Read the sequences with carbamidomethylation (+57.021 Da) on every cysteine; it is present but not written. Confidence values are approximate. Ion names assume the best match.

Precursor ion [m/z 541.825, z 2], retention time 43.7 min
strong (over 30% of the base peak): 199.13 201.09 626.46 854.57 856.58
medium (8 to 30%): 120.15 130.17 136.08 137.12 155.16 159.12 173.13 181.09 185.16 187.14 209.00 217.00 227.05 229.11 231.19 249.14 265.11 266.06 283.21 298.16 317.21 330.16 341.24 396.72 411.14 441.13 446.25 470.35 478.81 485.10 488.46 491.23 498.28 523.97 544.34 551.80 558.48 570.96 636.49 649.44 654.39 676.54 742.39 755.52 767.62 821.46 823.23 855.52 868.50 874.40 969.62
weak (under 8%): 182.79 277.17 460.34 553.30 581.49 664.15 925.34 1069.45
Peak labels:
185.16,y1
298.16,y2
498.28,y4
626.46,y6
755.52,y7
856.58,y8
969.62,y9
654.39,b7-H2O
199.13,a2
Match: IITEGASILR[Label:13C(6)15N(4)]
Match probability: 0.99
Modified residues: a heavy SILAC label on R10
Bond coverage: 7 of 9
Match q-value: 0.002
Protein match: Protein phosphatase 3 catalytic subunit alpha (PPP3CA, Q08209)
Location: 64-73
Organism: Homo sapiens

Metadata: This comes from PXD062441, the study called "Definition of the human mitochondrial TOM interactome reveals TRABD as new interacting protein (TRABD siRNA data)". Species of origin: Homo sapiens. Sample conditions: strain: HEK293 Flp-In T-REx; material: whole cell lysate; medium: SILAC DMEM high glucose with 10% dialyzed FBS; time: 72 h after siRNA transfection; silac mix: TRABD siRNA versus non-targeting siRNA. Cleavage enzyme: trypsin. Fragment spectra were generated by HCD and measured on Orbitrap Ascend. Fragments were measured at unit resolution, so match them within 0.5 m/z.